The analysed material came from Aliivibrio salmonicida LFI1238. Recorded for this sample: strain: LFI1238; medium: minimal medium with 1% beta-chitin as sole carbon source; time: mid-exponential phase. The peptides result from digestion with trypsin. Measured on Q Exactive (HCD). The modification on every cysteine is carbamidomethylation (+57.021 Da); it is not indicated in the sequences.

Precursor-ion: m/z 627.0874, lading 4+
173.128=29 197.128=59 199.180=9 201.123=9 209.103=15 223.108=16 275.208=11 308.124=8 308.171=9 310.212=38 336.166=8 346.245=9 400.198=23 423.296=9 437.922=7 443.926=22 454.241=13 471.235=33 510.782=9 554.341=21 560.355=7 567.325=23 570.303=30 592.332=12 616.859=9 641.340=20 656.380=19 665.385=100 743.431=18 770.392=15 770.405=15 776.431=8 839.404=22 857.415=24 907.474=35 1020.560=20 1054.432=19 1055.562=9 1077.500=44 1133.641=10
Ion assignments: internal-VP 197.128; internal-HA 209.103; y2 275.208; internal-SYG 308.124; internal-VHA 308.171; internal-PVI 310.212; y3 346.245; b3 400.198; internal-PVIL 423.296; y12+++ 443.926; y8++ 454.241; b4 471.235; y9++ 510.782; y5 554.341; internal-PVILH 560.355; y10++ 567.325; b5 570.303; y11++ 616.859; b6 641.340; y12-H2O++ 656.380; y12++ 665.385; y14++ 743.431; b8-H2O 839.404; b8 857.415; y8 907.474; y9 1020.560; b10 1077.500; y10 1133.641
Peptide: YVHAVAESYGVPVILHTDHAAKK
How sure: near certain, 99%
Bond coverage: 15 of 22
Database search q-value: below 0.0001
Species: Aliivibrio salmonicida